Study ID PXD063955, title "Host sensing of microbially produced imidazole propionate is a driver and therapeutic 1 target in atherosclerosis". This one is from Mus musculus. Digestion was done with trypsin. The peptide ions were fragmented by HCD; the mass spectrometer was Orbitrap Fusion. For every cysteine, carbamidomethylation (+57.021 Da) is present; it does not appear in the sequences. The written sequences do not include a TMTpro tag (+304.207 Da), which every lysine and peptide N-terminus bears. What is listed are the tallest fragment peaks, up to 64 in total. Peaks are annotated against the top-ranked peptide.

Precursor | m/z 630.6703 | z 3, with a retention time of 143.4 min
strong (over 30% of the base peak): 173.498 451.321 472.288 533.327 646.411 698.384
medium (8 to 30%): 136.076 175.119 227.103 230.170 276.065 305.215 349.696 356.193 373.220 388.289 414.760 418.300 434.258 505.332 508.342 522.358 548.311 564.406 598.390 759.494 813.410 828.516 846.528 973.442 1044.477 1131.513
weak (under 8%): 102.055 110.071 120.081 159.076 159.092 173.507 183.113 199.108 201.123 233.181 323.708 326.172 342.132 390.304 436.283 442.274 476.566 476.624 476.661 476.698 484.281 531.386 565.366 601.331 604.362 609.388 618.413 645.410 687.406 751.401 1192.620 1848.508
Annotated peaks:
E immonium: 102.055
internal-SA: 159.076
y1: 175.119
internal-LS-H2O: 183.113
internal-PT: 199.108
internal-LS: 201.123
internal-PE: 227.103
internal-CD: 276.065
tag ion: 305.215
internal-PEV: 326.172
internal-DPE: 342.132
y6++: 349.696
y3-NH3: 356.193
y3: 373.220
b1: 434.258
y4: 472.288
a2: 505.332
b2: 533.327
y5: 601.331
a3: 618.413
b3: 646.411
y6: 698.384
b4: 759.494
y7: 813.410
b5-H2O: 828.516
b5: 846.528
y8: 973.442
y9: 1044.477
y10: 1131.513
b8: 1192.620
Hits:
1. EVLLSACDPEVPTR: 0.99
Modifications: only the fixed ones
Molecular formula: C75[13C]7H137N19[15N]2O27S
Calculated mass: 1888.9889 Da
Precursor mass error: +0.1 ppm
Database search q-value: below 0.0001
Organism: Mus musculus
Observed mass: 1888.989 Da
Order not shown by the fragments: P12-T13